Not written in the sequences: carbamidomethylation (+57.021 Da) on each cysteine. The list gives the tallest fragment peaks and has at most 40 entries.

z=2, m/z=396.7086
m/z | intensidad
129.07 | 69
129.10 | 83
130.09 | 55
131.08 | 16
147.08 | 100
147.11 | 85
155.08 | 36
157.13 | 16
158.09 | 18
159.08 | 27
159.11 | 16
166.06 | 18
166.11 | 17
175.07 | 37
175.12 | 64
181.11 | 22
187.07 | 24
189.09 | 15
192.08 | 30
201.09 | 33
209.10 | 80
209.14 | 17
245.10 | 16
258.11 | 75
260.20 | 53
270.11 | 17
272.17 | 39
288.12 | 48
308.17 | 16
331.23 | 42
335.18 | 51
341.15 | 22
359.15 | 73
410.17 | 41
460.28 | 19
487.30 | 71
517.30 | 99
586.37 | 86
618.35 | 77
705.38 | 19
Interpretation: SSTGEAIK, 0.99
Modifications: none
Calculated mass: 791.4025 Da
Intensity explained: 51%
Bonds covered: 7 of 7
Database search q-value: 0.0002
Observed mass: 791.403 Da
Order taken from the database: none
Ions assigned: y1-H2O = 129.10 | y1-NH3 = 130.09 | a2 = 147.08 | y1 = 147.11 | b2 = 175.07 | b3-H2O = 258.11 | y2 = 260.20 | internal-TGE-H2O = 270.11 | internal-TGE = 288.12 | y3 = 331.23 | internal-TGEA = 359.15 | y4 = 460.28 | y5 = 517.30 | y6 = 618.35 | y7 = 705.38

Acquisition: Species of origin: Moorella thermoacetica ATCC 39073. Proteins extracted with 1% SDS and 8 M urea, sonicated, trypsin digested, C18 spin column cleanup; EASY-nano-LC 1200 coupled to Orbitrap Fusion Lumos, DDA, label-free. Sample details: strain: ATCC 39073. Protein cleavage by trypsin. For these measurements the instrument was Orbitrap Fusion Lumos and fragmentation was done by HCD.